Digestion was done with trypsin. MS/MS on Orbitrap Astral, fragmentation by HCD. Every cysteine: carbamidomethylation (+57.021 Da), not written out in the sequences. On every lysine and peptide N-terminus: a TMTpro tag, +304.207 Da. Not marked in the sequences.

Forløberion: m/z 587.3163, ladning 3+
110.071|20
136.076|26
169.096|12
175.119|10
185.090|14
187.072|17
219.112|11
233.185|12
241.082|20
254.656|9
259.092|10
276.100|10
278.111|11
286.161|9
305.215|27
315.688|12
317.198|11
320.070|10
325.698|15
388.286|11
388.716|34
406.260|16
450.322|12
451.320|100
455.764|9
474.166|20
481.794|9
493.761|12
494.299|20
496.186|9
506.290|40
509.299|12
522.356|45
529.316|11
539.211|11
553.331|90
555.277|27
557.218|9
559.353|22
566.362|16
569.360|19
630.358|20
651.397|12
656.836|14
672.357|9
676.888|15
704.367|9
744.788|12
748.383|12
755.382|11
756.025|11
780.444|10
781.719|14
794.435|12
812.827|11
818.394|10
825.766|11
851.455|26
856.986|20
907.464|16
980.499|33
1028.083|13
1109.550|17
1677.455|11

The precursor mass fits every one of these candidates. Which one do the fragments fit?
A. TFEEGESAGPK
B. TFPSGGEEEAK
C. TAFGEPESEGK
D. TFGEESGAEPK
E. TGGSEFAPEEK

Candidate B: TFPSGGEEEAK. Match counts for b and y ions: 3 for A, 10 for B, 2 for C, 3 for D and 2 for E.

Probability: 99%
Ions assigned:
| m/z | ion |
|---|---|
| 305.215 | whole tag |
| 317.198 | y3-H2O^2 |
| 406.260 | b1 |
| 451.320 | y1 |
| 522.356 | y2 |
| 553.331 | b2 |
| 557.218 | int PSGGEE |
| 651.397 | y3 |
| 780.444 | y4 |
| 794.435 | b5 |
| 851.455 | b6 |
| 980.499 | b7 |
| 1109.550 | b8 |